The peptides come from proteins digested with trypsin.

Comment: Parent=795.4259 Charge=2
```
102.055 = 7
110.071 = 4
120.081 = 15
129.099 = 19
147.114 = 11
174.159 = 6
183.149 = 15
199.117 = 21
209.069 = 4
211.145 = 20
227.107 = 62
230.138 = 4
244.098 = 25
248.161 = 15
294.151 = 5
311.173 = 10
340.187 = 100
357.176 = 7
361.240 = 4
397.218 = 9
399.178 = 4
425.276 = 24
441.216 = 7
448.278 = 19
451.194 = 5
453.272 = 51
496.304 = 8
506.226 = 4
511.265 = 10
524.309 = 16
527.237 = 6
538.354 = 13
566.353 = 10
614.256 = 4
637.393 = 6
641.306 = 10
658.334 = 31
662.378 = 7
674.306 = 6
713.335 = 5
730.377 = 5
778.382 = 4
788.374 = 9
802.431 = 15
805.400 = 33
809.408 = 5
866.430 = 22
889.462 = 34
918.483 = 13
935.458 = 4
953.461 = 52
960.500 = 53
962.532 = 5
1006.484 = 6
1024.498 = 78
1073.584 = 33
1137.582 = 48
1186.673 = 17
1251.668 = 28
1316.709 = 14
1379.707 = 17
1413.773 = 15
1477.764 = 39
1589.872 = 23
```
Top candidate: IPELLASGM[Oxidation]VDSLTK (0.99)
Formula: C69H120N16O24S
Calculated mass: 1588.8382 Da
Explained intensity: 58%
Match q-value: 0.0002
Residues the ladder does not order: I1-P2, V10-D11, S12-L13
Identified fragments: 102.055 (E immonium), 147.114 (y1), 183.149 (a2), 211.145 (b2), 248.161 (y2), 340.187 (b3), 425.276 (a4), 448.278 (y4), 453.272 (b4), 524.309 (int PELLA), 566.353 (b5), 637.393 (b6), 662.378 (y6), 730.377 (y14-NH3^2), 802.431 (y8-CH4SO), 809.408 (y7), 866.430 (y8), 889.462 (y9-CH4SO), 935.458 (y9-H2O), 953.461 (y9), 960.500 (y10-CH4SO), 1006.484 (y10-H2O), 1024.498 (y10), 1073.584 (y11-CH4SO), 1137.582 (y11), 1186.673 (y12-CH4SO), 1379.707 (y13)